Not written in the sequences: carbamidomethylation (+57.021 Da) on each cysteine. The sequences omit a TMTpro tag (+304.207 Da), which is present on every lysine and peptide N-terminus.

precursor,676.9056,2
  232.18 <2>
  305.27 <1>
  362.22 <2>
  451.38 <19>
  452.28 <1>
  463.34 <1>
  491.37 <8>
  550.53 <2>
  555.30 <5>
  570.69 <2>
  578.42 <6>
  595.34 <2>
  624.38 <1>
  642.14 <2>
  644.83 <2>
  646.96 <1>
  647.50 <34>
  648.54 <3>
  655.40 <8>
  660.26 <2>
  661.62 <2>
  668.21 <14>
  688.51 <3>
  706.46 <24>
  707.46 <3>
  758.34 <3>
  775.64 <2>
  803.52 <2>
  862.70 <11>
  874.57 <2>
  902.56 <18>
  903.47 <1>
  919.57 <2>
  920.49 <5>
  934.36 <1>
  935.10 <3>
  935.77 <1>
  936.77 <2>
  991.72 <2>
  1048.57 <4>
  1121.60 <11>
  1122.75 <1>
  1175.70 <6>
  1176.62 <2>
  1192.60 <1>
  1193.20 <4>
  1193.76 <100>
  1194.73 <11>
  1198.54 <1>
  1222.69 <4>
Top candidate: GESQPVK - very strong
Mods: only the fixed ones
Molecular formula: C47[13C]14H103N11[15N]4O18
Mass error: +0.7 ppm
Intensity explained: 43%
Backbone bonds with an ion: 6 of 6
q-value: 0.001
Precursor neutral mass: 1351.797 Da
Order taken from the database: none
Peak annotations:
ion	m/z
y1	451.38
y1 isotope	452.28
a2	463.34
b2	491.37
b3	578.42
y3	647.50
y3 isotope	648.54
precursor-H2O^2+	668.21
b4-H2O	688.51
b4	706.46
b4 isotope	707.46
y4	775.64
b5	803.52
y5	862.70
b6	902.56
b6 isotope	903.47
y6	991.72

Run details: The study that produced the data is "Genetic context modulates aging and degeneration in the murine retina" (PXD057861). The sample was prepared from Mus musculus. The sample: material: retina; mixed conditions: nine mouse strains at 4, 12 and 18 months, both sexes, plus pooled carrier channel. Proteins were cut into peptides with trypsin. MS instrument: Orbitrap Eclipse | fragmentation: CID. Fragment tolerance: 0.5 m/z.